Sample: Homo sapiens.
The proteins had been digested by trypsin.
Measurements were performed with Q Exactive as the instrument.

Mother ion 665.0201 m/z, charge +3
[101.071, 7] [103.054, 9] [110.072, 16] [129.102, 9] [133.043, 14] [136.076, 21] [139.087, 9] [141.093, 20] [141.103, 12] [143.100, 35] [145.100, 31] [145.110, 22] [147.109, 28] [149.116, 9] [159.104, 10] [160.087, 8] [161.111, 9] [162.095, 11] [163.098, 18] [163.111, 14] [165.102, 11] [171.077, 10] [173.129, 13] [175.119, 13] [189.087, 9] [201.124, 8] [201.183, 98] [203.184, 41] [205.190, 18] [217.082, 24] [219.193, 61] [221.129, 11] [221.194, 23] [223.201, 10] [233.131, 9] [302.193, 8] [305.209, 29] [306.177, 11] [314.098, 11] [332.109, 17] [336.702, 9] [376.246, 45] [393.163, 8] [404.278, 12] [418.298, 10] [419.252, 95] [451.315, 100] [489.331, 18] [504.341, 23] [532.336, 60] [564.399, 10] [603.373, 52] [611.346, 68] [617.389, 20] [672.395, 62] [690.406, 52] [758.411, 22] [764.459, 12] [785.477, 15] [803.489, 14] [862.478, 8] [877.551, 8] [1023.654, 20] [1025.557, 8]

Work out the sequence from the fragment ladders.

The precursor is at m/z 665.0201, its charge is 3+, and its neutral mass is 1992.038 Da.

y-ion ladder, read starting at the C-terminus, from H2O plus a proton (19.018):
y1 451.315: +432.297 = K(+304.21)
y2 611.346: +160.031 = C(+57.02)
y3 758.411: +147.065 = F
Whole peptide (MH+) minus the last y ion: 1234.63 = residues not identified by this step

The b ladder begins at 1.007 (a proton) and is read from the N-terminus:
b1 419.252: +418.245 = N with the terminal +304.21
b2 532.336: +113.084 = L/I
b3 603.373: +71.037 = A
b4 690.406: +87.033 = S
b5 803.489: +113.083 = L/I

Across the two ladders, b 803.489 to the complement of y 758.411: 432.15 = residues not identified by this step

Combined: [+304.2054]-NLASL<gap 432.15>FC[+57.0215]K[+304.2054]. These steps give only the mass of each gap. Any L could be I.

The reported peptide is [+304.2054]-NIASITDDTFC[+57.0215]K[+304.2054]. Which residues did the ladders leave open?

Gap 432.15 -> TDDT (432.149)
Its calculated mass is 1992.045 Da, and the precursor gives 1992.038.

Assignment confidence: 0.99
Explained peaks:
y1: 451.315
y2: 611.346
y2++: 306.177
y3: 758.411
b1: 419.252
b2: 532.336
b3: 603.373
b4: 690.406
b5: 803.489
b4-H2O: 672.395
b5-H2O: 785.477
a2: 504.341
int TDD-H2O: 314.098
int TDD: 332.109
imm C(cam): 133.043
whole tag: 305.209